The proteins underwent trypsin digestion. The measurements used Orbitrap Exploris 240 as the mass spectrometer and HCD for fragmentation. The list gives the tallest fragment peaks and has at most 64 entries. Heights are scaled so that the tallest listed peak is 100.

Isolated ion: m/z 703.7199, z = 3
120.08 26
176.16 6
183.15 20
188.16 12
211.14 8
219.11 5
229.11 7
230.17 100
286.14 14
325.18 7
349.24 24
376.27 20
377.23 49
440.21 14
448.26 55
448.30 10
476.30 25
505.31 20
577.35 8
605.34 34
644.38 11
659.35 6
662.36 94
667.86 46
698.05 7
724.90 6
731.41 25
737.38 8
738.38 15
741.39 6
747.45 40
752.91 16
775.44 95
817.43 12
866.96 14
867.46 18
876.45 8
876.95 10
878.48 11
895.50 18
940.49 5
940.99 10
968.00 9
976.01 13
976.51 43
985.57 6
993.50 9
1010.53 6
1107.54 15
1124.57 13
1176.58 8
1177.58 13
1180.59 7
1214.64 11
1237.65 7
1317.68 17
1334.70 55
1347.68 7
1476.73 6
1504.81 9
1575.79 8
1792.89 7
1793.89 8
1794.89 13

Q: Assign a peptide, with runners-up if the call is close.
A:
  [TMT6plex]-FVEGLPINDFSREK[TMT6plex], 99%

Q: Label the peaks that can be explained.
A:
376.27 y(1)
505.31 y(2)
895.50 y(5)
448.26 y(5)(2+)
1010.53 y(6)
1124.57 y(7)
1237.65 y(8)
1334.70 y(9)
667.86 y(9)(2+)
1504.81 y(11)
752.91 y(11)(2+)
817.43 y(12)(2+)
866.96 y(13)(2+)
377.23 b(1)
476.30 b(2)
605.34 b(3)
662.36 b(4)
775.44 b(5)
985.57 b(7)
1214.64 b(9)
644.38 y(3)-NH3
731.41 y(4)-NH3
878.48 y(5)-NH3
993.50 y(6)-NH3
1107.54 y(7)-NH3
1317.68 y(9)-NH3
659.35 y(9)-NH3(2+)
349.24 a(1)
448.30 a(2)
577.35 a(3)
747.45 a(5)
698.05 prec-NH3(3+)
183.15 internal LP-CO
211.14 internal LP
229.11 internal VE
286.14 internal VEG
325.18 internal PIN
440.21 internal PIND
120.08 imm F
230.17 intact tag
867.46 y(13)(2+)+i

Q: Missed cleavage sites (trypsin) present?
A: 1, C-terminal to R12.

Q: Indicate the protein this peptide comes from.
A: Malate dehydrogenase, cytoplasmic (Mdh1, P14152), residues 299 to 312.

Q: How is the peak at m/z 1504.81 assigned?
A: Peak m/z 1504.81 -> y(11): the last 11 residues (GLPINDFSREK), charge 1+.

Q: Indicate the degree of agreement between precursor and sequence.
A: The mass error is -13.9 ppm, as the calculated m/z is 703.7297.